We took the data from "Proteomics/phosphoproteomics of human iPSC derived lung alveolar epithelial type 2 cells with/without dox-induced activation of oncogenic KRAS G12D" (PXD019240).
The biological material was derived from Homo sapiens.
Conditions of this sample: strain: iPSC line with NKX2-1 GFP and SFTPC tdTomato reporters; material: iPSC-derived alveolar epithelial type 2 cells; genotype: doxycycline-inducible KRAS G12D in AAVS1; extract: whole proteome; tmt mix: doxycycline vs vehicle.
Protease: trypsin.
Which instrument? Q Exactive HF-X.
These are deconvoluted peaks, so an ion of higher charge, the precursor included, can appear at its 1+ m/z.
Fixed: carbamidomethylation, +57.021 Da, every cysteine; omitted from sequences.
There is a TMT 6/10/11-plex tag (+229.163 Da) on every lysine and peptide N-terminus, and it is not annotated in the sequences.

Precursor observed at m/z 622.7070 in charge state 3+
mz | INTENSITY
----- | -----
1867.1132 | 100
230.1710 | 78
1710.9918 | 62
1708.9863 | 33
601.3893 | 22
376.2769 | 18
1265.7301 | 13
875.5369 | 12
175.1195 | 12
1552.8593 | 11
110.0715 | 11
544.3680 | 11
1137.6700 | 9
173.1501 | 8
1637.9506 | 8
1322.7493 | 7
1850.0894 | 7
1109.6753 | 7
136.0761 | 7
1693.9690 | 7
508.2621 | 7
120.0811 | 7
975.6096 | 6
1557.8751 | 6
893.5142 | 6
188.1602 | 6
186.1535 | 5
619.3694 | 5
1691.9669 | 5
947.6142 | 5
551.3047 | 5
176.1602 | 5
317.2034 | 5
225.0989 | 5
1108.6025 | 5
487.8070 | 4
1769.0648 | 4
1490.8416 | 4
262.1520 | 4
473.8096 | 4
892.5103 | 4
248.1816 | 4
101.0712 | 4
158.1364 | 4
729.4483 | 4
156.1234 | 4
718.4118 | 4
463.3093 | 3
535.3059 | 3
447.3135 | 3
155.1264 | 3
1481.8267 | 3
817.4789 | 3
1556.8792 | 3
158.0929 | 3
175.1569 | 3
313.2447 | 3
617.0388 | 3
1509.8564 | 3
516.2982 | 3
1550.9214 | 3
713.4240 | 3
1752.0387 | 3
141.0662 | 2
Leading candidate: SGSGKVYQGPAK - 99%
PTMs: only the fixed ones | Formula: C75[13C]12H143N18[15N]3O23 | Calculated mass: 1865.0979 Da | Precursor error: +0.7 ppm | Intensity explained: 35% | Backbone bonds with an ion: 8 of 11 | Protein match: Peroxisomal multifunctional enzyme type 2 (HSD17B4, P51659) | Residues: 670-681 | Organism: Homo sapiens | Observed mass: 1865.099 Da | Order not fixed by the main ion series: G2-K5
Peaks accounted for: imm(Q) = 101.0712, imm(Y) = 136.0761, whole tag = 230.1710, b1 = 317.2034, y1 = 376.2769, y2 = 447.3135, b6²⁺ = 487.8070, y3 = 544.3680, y4 = 601.3893, prec-NH3³⁺ = 617.0388, y5 = 729.4483, b5 = 875.5369, y6 = 892.5103, a7 = 1109.6753, b7 = 1137.6700, b8 = 1265.7301, b9 = 1322.7493, b11 = 1490.8416